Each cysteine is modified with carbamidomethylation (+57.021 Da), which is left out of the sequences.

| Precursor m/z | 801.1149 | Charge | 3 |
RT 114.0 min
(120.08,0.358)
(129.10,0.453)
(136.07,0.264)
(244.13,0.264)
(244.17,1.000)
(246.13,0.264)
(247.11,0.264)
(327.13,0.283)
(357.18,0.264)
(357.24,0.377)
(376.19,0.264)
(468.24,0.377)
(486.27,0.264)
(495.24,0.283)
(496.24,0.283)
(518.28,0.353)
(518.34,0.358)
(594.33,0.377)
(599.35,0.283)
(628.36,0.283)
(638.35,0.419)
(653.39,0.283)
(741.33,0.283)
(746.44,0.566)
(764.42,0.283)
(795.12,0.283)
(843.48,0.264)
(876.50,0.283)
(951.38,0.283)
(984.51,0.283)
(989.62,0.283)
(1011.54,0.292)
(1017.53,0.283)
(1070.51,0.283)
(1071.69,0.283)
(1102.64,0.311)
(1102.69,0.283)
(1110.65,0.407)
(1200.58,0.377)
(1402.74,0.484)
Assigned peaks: 244.17: y2, 989.62: y8, 1102.69: y9, 1200.58: b10, 129.10: y1-H2O, 468.24: b4-H2O, 795.12: precursor-H2O³⁺, 136.07: Imm-Y
Interpretation: ELKDICNDVLVLLDKYLIPK
Conf.: possible
Precursor neutral mass: 2400.323 Da

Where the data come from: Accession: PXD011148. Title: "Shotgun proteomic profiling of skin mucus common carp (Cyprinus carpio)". The specimen is from Cyprinus carpio. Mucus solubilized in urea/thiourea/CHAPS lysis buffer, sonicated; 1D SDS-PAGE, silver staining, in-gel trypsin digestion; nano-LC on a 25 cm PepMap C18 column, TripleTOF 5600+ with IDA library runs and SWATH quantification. The sample: material: skin mucus; treatment: Ichthyophthirius multifiliis exposure by cohabitation; time: 1 day post-exposure; group: exposed 1 day. The proteins were cleaved with trypsin. Source instrument: TripleTOF 5600.